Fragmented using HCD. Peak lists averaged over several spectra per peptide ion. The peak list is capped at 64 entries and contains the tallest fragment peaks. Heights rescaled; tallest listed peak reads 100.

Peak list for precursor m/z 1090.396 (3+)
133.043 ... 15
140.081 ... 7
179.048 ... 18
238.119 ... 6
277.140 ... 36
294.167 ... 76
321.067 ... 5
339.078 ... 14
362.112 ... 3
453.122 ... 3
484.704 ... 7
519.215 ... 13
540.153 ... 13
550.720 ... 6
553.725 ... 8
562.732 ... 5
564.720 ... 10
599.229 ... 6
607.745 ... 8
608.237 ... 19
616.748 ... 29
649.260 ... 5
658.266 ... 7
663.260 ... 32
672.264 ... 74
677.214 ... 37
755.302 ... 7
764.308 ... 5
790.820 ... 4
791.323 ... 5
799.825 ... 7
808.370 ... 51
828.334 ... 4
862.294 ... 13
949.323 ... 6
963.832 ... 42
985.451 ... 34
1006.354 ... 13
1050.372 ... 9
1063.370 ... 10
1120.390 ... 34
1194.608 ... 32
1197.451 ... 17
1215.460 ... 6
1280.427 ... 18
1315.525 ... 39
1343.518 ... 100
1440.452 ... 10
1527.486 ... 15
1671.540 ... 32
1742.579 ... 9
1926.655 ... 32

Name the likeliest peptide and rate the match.
HRPQSSDC[Carbamidomethyl]C[Carbamidomethyl]SQPSAGSSC[Carbamidomethyl]C[Carbamidomethyl]GGGSGQHSGGC[Carbamidomethyl]C[Carbamidomethyl] - very strong, 99%

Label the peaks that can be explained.
179.05: y1
339.08: y2
453.12: y4
540.15: y5
677.21: y6
862.29: y8
949.32: y9
1006.35: y10
1063.37: y11
1120.39: y12
1280.43: y13
1440.45: y14
1527.49: y15
1671.54: y17
1742.58: y18
1926.66: y20
963.83: y20(2+)
294.17: b2
808.37: b7
484.70: b8(2+)
564.72: b9(2+)
1215.46: b10
608.24: b10(2+)
1343.52: b11
672.26: b11(2+)
764.31: b13(2+)
799.83: b14(2+)
828.33: b15(2+)
321.07: y2-H2O
277.14: b2-NH3
1197.45: b10-H2O
599.23: b10-H2O(2+)
663.26: b11-H2O(2+)
755.30: b13-H2O(2+)
790.82: b14-H2O(2+)
1315.53: a11
362.11: int SGGC[Carbamidomethyl]
133.04: imm(C(cam))
791.32: b14-H2O(2+) M+1

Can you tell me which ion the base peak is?
The ion b11 gives the peak at m/z 1343.518; it corresponds to the first 11 residues (HRPQSSDCCSQ), charge 1+.

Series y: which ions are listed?
y1, y2, y4, y5, y6, y8, y9, y10, y11, y12, y13, y14, y15, y17, y18 and y20.

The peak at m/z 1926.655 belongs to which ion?
m/z 1926.655: y20, the last 20 residues (PSAGSSCCGGGSGQHSGGCC), charge 1+.

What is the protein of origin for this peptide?
Late cornified envelope protein 1F (LCE1F, Q5T754), residues 88 to 118.